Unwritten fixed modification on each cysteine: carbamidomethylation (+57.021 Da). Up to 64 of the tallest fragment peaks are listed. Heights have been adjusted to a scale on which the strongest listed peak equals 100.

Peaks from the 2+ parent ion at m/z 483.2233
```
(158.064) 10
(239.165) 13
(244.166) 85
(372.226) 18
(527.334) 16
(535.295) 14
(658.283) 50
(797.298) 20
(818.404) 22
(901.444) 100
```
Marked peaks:
- 244.166: y2 +PK
- 372.226: y4 +GA
- 535.295: y5 +Y
- 818.404: y8 +PDA
- 658.283: b7-CH4SO
Suggested sequence: M[Oxidation]PDAYGAPK
Probability correct: 99%
Chemical formula: C42H64N10O14S | Precursor mass error: -0.4 ppm | Intensity explained: 54% | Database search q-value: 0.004 | Observed mass: 964.432 Da | Order not shown by the fragments: P2-A4, G6-A7, P8-K9

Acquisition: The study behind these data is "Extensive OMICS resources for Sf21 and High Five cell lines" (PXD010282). The study's record names Spodoptera frugiperda and Trichoplusia ni. Experimental condition: strain: High Five; material: cells; extract: tryptic peptides, high pH reversed-phase prefractionated; method: MaxQuant Andromeda peak list, HCD FTMS. Cleaved with trypsin. Processing: isotope clusters collapsed and converted to charge 1; other peaks left as measured.